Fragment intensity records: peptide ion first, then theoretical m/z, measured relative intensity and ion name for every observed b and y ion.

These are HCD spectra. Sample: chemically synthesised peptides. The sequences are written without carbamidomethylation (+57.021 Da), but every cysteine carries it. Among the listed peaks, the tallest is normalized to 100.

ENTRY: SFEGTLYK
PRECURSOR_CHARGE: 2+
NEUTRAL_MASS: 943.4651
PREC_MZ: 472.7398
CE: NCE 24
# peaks
147.113(3) (y1)|235.108(28) (b2)|310.176(9) (y2)|364.150(3) (b3)|423.260(3) (y3)|429.224(8) (y7(2+))|524.308(2) (y4)|581.329(31) (y5)|710.372(100) (y6)|857.440(4) (y7)
$$$$

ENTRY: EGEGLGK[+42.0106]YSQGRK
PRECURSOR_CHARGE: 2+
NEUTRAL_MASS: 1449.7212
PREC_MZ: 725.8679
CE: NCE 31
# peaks
147.113(3) (y1)|187.071(16) (b2)|360.235(11) (y3)|373.135(3) (b4)|483.262(12) (y8(2+))|486.219(2) (b5)|488.294(8) (y4)|539.804(12) (y9(2+))|568.315(33) (y10(2+))|575.326(31) (y5)
632.836(13) (y11(2+))|652.815(4) (b12(2+))|661.347(20) (y12(2+))|738.389(56) (y6)|908.495(20) (y7)|965.516(100) (y8)|1078.600(11) (y9)|1135.622(18) (y10)
$$$$

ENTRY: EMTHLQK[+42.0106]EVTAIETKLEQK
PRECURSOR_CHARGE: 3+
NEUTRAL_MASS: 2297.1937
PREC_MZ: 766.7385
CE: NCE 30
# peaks
147.113(29) (y1)|261.090(5) (b2)|275.171(23) (y2)|373.724(7) (y6(2+))|404.214(12) (y3)|438.245(5) (y7(2+))|455.726(28) (b7(2+))|494.787(30) (y8(2+))|499.197(14) (b4)|517.298(30) (y4)
520.247(57) (b8(2+))|530.306(21) (y9(2+))|569.782(28) (b9(2+))|580.830(44) (y10(2+))|612.281(24) (b5)|620.306(55) (b10(2+))|630.364(13) (y11(2+))|645.393(19) (y5)|655.824(14) (b11(2+))|694.885(5) (y12(2+))
712.366(5) (b12(2+))|740.340(29) (b6)|746.441(51) (y6)|779.938(5) (y13(2+))|843.967(14) (y14(2+))|875.483(100) (y7)|900.509(14) (y15(2+))|910.445(40) (b7)|969.039(13) (y16(2+))|988.567(75) (y8)
1012.522(22) (b17(2+))|1019.563(16) (y17(2+))|1039.488(71) (b8)|1059.604(54) (y9)|1076.551(12) (b18(2+))|1138.556(37) (b9)|1160.652(73) (y10)|1259.721(7) (y11)|1310.641(13) (b11)|1388.763(5) (y12)
1423.725(5) (b12)
$$$$

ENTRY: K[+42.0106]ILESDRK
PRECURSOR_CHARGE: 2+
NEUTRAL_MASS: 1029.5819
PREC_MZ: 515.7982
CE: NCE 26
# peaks
147.113(2) (y1)|284.197(36) (b2)|303.214(14) (y2)|374.203(4) (y6(2+))|397.281(9) (b3)|418.241(3) (y3)|505.273(14) (y4)|526.324(4) (b4)|634.315(27) (y5)|728.383(5) (b6)
747.400(100) (y6)|860.484(11) (y7)|884.484(2) (b7)
$$$$

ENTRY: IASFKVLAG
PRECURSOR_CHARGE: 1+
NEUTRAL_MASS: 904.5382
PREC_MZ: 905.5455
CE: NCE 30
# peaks
185.128(12) (b2)|272.160(21) (b3)|419.229(10) (b4)|487.324(8) (y5)|547.324(31) (b5)|646.392(100) (b6)|759.476(48) (b7)|830.513(30) (b8)
$$$$

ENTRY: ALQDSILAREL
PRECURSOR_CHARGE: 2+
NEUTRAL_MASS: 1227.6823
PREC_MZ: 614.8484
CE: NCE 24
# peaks
132.102(3) (y1)|185.128(34) (b2)|261.145(7) (y2)|313.187(27) (b3)|417.246(39) (y3)|428.214(21) (b4)|484.780(15) (b9(2+))|488.283(65) (y4)|515.246(9) (b5)|522.788(90) (y9(2+))
549.301(24) (b10(2+))|579.330(12) (y10(2+))|601.367(100) (y5)|628.330(19) (b6)|714.451(36) (y6)|741.414(15) (b7)|801.483(46) (y7)|812.451(11) (b8)|916.510(100) (y8)|968.552(24) (b9)
1044.568(59) (y9)|1097.595(8) (b10)
$$$$

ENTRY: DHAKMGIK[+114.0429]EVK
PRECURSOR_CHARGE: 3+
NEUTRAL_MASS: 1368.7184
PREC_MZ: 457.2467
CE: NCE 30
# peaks
147.113(49) (y1)|246.181(53) (y2)|253.093(100) (b2)|309.184(2) (y4(2+))|320.647(3) (b6(2+))|324.130(25) (b3)|365.727(7) (y5(2+))|375.224(10) (y3)|377.189(2) (b7(2+))|394.237(3) (y6(2+))
452.225(14) (b4)|459.758(5) (y7(2+))|498.258(11) (b8(2+))|523.805(9) (y8(2+))|559.324(45) (y9(2+))|562.779(23) (b9(2+))|583.266(7) (b5)|612.314(9) (b10(2+))|617.362(53) (y4)|640.287(9) (b6)
730.446(13) (y5)|753.371(10) (b7)|787.467(31) (y6)|918.508(28) (y7)
$$$$